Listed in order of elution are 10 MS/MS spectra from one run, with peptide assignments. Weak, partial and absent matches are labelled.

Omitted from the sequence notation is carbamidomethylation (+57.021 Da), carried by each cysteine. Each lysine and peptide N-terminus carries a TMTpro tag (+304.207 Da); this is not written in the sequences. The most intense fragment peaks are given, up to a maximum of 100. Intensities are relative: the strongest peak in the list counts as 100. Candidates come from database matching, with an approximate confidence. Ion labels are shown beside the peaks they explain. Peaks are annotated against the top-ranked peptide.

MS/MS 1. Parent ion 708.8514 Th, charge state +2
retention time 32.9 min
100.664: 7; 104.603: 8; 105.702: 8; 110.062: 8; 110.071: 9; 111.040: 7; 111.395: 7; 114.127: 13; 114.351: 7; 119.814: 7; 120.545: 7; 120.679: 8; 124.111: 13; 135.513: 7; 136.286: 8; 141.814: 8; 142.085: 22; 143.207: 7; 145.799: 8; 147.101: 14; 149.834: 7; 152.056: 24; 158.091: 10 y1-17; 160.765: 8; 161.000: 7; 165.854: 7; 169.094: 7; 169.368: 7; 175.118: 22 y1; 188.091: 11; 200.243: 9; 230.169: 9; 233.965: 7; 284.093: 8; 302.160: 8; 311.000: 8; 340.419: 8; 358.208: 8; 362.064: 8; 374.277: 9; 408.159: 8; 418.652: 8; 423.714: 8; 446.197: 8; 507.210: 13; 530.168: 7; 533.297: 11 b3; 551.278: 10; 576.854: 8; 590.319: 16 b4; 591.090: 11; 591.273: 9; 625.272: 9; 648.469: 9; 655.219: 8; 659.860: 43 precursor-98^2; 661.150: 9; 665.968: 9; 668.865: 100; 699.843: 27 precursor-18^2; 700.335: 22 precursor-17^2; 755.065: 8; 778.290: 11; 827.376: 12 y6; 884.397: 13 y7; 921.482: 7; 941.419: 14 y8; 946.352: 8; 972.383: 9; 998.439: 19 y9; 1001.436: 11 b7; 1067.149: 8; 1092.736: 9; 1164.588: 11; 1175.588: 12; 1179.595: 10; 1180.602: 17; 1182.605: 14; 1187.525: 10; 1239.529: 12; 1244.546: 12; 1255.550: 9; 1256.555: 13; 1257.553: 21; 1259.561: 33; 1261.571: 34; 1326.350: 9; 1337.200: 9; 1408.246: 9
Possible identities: {"NGGGPAY(ph)QLR": "very strong, 99%"}
Share of listed intensity explained: 20% | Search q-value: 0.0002

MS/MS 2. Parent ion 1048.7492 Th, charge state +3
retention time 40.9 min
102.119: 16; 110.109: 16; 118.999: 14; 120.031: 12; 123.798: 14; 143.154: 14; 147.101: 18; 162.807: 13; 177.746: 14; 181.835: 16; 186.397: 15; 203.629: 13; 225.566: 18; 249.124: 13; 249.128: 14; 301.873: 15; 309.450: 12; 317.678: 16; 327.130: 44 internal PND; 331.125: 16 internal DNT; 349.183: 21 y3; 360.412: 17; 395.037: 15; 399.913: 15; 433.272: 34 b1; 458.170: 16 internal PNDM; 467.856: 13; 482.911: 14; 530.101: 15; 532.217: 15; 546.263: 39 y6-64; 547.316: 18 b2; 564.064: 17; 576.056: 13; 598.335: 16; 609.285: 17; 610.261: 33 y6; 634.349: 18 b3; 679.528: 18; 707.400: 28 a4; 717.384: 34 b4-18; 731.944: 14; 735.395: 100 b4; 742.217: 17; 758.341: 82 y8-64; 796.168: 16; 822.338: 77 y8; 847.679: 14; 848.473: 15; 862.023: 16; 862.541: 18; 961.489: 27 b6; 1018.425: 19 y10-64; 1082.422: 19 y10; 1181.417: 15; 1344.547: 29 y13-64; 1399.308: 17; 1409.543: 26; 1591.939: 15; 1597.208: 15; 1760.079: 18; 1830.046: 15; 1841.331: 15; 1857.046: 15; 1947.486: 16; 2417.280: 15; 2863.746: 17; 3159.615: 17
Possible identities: {"QNSTPESDY(ph)DNTPNDMEPDGM(ox)GSSR": "moderate, 80%", "QNSTPES(ph)DYDNTPNDMEPDGM(ox)GSSR": "very weak, 5%"}
The doubt is over which residue is modified.

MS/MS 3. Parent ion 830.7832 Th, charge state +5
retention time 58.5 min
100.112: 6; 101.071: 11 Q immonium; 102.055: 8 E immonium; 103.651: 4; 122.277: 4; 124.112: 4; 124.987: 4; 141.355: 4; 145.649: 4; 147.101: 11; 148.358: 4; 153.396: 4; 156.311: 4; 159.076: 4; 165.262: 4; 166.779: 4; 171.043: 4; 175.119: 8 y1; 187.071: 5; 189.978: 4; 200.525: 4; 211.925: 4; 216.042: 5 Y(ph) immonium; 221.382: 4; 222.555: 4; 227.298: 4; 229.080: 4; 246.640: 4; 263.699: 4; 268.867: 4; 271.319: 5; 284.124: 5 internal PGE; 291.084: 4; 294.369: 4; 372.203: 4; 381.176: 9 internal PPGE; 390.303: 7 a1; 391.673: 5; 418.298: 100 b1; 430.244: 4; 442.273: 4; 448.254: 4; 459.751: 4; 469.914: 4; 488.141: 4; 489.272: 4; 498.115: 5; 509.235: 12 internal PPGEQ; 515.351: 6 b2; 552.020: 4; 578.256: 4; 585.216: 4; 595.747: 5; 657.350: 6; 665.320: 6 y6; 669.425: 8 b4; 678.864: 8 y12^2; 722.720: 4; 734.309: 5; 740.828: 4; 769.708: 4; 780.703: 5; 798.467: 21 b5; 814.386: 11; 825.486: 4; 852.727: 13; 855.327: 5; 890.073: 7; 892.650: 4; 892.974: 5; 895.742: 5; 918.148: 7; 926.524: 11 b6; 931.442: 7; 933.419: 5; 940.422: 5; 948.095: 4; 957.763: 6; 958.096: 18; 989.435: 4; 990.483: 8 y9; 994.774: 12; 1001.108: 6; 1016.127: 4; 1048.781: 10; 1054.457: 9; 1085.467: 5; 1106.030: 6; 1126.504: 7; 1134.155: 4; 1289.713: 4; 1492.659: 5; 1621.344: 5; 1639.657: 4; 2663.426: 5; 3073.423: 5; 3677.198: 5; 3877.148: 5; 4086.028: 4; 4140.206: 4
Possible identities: {"LPPGEQCEGEEDTEY(ph)M(ox)TPSSRPLRPLDTSQSSR": "moderate, 70%", "LPPGEQCEGEEDTEYM(ox)T(ph)PSSRPLRPLDTSQSSR": "very weak, 10%", "LPPGEQCEGEEDT(ph)EYM(ox)TPSSRPLRPLDTSQSSR": "very weak, 5%"}
The doubt is over which residue is modified.

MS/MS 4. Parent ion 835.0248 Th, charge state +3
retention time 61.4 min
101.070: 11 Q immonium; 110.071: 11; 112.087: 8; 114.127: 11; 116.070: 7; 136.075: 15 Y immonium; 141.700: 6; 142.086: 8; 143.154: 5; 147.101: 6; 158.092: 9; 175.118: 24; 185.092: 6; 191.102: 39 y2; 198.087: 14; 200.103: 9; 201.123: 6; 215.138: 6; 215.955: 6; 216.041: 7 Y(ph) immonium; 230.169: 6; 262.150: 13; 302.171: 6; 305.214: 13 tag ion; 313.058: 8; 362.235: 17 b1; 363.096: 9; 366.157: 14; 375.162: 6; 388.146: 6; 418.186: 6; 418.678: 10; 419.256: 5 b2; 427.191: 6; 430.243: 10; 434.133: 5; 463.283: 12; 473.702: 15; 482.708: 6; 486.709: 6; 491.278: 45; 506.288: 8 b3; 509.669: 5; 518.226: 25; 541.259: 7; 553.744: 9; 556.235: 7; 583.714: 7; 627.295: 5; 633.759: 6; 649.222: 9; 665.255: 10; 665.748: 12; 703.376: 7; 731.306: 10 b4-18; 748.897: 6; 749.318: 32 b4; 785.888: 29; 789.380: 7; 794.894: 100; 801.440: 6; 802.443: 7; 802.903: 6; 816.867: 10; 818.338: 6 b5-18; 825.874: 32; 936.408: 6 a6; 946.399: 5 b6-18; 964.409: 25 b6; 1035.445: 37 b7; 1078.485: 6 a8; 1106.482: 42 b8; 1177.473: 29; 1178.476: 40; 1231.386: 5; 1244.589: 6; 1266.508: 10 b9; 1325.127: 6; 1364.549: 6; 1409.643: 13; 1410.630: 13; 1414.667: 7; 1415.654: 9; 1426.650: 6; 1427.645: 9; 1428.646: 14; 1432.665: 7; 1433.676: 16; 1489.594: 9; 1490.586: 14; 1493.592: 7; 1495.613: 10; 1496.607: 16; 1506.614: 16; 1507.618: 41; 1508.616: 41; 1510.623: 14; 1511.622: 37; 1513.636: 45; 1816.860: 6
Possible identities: {"GGSY(ph)SQAACSDSAQGSDVSLTA": "strong, 90%"}
Share of listed intensity explained: 21% | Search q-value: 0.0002

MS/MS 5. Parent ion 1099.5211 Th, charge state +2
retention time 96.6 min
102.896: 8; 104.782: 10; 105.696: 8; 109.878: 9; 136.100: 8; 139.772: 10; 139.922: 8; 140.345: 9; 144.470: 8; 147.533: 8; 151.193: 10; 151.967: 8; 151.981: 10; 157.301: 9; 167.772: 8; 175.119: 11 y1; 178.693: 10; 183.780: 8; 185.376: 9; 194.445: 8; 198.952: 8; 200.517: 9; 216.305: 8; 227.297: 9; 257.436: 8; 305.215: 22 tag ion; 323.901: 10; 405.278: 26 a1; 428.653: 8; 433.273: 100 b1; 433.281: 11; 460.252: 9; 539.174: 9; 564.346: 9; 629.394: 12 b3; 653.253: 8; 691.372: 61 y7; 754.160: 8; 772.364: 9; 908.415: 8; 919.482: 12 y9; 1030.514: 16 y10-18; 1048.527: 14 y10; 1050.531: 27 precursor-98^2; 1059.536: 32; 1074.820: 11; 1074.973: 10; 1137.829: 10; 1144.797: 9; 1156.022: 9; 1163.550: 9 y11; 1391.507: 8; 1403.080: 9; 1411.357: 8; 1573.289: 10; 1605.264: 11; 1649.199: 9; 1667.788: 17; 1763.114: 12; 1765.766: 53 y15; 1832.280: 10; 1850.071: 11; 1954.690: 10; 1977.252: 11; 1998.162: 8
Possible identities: {"QPVYY(ph)DELDAASSSLR": "weak, 55%", "QPVY(ph)YDELDAASSSLR": "very weak, 35%"}
The doubt is over which residue is modified.

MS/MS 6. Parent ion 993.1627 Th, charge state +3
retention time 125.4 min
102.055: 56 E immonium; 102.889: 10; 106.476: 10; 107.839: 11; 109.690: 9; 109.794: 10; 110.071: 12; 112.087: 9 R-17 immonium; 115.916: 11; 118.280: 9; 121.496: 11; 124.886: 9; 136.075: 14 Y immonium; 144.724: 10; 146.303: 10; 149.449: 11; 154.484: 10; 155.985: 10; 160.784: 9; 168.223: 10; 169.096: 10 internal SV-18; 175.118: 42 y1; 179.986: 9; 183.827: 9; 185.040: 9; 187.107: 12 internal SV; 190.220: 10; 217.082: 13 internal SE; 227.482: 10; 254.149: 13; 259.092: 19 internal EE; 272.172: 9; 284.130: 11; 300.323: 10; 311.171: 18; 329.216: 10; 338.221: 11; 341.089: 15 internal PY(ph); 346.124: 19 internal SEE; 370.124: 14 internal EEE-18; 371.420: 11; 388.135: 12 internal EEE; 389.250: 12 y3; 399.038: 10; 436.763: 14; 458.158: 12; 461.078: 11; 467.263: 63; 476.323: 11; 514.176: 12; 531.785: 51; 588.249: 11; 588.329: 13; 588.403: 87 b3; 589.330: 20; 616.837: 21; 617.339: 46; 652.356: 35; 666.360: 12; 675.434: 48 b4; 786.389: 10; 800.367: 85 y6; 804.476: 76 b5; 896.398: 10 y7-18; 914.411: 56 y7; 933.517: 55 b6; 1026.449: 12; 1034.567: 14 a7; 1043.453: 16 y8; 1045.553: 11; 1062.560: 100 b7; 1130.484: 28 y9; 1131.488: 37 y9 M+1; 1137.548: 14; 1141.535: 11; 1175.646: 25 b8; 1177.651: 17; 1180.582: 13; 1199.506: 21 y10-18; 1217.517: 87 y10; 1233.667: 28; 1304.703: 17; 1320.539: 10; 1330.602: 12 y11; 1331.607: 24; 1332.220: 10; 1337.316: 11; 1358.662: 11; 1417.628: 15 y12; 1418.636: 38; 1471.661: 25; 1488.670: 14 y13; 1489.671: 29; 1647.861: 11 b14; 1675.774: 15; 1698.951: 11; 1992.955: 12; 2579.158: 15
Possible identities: {"GLISEEELGASVASLSSENPY(ph)ATIR": "very strong, 99%"}
Share of listed intensity explained: 51% | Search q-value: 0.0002

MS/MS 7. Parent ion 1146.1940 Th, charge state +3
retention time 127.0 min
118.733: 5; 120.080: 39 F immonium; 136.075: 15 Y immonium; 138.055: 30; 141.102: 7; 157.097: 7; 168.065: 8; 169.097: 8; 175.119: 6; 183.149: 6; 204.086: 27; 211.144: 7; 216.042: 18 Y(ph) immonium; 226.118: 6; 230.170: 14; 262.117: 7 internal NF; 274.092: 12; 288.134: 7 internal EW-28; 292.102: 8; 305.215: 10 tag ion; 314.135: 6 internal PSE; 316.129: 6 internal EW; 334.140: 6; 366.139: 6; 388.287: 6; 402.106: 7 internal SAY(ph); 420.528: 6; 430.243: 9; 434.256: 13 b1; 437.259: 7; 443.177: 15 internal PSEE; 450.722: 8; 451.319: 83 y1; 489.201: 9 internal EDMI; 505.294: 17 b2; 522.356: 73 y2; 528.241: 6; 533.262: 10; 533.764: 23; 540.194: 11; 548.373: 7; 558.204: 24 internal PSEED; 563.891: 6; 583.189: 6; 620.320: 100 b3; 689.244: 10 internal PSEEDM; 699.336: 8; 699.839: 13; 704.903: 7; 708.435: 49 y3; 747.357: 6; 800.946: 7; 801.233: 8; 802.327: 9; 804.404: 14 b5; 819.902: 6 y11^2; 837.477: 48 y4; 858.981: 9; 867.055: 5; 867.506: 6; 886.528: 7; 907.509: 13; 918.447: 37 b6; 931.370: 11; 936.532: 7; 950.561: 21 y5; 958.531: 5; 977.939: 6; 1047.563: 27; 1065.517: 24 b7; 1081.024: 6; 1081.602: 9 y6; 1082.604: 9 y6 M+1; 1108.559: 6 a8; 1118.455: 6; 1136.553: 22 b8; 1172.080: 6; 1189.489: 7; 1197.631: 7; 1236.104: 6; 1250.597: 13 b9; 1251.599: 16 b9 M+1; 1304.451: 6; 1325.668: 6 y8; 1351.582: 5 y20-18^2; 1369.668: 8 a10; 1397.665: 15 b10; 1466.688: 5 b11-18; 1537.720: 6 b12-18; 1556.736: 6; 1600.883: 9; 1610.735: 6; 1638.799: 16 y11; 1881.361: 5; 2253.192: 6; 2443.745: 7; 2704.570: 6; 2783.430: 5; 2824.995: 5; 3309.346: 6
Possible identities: {"EADPSNFANFSAY(ph)PSEEDMIEWAK": "strong, 90%", "EADPSNFANFS(ph)AYPSEEDMIEWAK": "very weak, 10%"}
The doubt is over which residue is modified.
Share of listed intensity explained: 60%

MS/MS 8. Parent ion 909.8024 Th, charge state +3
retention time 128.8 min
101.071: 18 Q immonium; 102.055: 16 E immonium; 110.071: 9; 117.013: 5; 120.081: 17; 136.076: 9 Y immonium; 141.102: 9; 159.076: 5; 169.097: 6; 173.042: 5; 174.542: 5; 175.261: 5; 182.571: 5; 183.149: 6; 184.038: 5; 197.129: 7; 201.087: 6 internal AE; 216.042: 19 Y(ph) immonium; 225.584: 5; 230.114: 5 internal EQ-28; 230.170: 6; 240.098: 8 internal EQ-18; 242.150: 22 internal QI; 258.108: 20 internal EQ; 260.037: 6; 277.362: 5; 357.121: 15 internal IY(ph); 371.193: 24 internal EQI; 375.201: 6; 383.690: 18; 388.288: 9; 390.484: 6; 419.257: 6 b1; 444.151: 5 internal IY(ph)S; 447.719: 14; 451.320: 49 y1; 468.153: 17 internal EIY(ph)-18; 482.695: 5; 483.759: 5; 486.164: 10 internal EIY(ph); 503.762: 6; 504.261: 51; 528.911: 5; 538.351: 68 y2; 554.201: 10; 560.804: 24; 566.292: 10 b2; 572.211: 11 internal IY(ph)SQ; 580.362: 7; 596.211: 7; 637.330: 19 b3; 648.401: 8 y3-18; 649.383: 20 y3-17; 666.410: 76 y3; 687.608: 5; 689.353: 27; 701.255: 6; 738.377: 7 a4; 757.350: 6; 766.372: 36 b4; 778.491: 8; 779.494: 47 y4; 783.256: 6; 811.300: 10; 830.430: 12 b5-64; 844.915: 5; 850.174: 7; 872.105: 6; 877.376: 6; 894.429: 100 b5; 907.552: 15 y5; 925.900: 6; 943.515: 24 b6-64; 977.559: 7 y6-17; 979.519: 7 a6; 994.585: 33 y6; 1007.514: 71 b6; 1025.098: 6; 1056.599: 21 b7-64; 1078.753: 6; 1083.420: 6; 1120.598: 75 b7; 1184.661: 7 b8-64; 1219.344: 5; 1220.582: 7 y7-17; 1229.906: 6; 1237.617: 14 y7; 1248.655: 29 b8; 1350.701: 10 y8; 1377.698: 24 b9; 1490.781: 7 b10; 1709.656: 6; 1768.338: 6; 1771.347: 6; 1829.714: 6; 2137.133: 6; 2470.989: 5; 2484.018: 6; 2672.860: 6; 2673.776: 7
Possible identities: {"NM(ox)AEQIIQEIY(ph)SQIQSK": "very strong, 99%"}
Share of listed intensity explained: 68% | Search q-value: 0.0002

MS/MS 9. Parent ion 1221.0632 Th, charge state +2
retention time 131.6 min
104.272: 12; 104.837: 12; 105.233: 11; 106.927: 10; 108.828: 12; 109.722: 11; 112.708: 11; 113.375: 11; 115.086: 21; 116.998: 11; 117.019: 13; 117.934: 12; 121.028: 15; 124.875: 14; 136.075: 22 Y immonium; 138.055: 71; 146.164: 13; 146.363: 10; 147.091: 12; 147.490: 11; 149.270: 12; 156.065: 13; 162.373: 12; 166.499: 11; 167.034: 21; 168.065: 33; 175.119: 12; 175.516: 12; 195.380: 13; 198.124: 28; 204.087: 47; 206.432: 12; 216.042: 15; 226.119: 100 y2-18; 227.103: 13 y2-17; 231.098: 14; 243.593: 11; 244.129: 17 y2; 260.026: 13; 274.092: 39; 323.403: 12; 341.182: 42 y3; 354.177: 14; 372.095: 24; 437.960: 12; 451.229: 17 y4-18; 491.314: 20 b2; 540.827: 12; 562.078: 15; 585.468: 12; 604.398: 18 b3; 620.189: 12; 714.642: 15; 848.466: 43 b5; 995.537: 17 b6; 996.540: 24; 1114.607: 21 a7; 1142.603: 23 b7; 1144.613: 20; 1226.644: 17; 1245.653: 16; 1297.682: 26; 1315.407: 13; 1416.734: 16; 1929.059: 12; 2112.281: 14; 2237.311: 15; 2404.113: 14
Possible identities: {"SVLEDFFTAT(ph)EGQYQPQP": "weak, 45%", "SVLEDFFT(ph)ATEGQYQPQP": "very weak, 35%", "SVLEDFFTATEGQY(ph)QPQP": "very weak, 5%"}
The doubt is over which residue is modified.

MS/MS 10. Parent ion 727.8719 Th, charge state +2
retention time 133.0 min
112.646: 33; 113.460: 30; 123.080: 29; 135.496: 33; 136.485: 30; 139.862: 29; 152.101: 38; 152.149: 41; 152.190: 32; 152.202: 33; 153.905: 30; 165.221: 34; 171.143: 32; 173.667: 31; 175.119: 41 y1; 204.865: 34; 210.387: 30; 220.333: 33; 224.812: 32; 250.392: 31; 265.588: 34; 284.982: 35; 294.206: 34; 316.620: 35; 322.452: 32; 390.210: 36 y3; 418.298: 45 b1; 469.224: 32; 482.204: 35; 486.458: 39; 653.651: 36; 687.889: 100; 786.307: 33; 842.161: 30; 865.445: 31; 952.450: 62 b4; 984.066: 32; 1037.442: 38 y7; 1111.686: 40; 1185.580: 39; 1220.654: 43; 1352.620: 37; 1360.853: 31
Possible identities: {"IY(ph)QYIQSR": "moderate, 65%", "IYQY(ph)IQSR": "very weak, 25%"}
The doubt is over which residue is modified.

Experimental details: Taxonomy: Homo sapiens. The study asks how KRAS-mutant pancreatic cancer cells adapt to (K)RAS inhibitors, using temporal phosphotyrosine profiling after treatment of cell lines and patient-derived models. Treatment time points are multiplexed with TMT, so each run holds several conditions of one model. Peptides were produced with trypsin as the protease. Fragmentation: HCD; instrument: Orbitrap Exploris 480.